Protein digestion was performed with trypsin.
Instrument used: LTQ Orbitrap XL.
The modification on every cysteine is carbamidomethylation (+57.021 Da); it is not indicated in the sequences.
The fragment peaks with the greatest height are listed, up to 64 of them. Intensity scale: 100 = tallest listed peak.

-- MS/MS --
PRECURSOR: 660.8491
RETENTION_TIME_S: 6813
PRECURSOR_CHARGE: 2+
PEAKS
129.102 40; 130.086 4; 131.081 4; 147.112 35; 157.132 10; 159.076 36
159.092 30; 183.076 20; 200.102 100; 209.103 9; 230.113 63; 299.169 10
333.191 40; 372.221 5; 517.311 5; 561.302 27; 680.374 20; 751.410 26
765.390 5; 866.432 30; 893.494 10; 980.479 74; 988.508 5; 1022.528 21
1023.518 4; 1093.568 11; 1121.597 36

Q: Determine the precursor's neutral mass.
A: Using (m/z − 1.00728) × 2, the mass is 1319.684 Da.

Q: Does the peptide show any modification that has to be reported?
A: None to report.

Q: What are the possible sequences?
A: {"AQVEKDGFIWK": "99%"}

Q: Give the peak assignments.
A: 147.112 [y1 +K] | 333.191 [y2 +W] | 765.390 [y6] | 893.494 [y7 +K] | 1022.528 [y8 +E] | 1121.597 [y9 +V] | 561.302 [y9^2+] | 200.102 [b2 +AQ] | 299.169 [b3 +V] | 988.508 [b9] | 129.102 [y1-H2O] | 130.086 [y1-NH3] | 183.076 [b2-NH3] | 159.092 [W immonium]
Probable second peptide in the scan: SAALNDAYQTLR, 2+, precursor 661.84. Ions: 159.076 [b2] | 230.113 [b3] | 517.311 [y4] | 680.374 [y5] | 751.410 [y6] | 866.432 [y7] | 980.479 [y8] | 1093.568 [y9]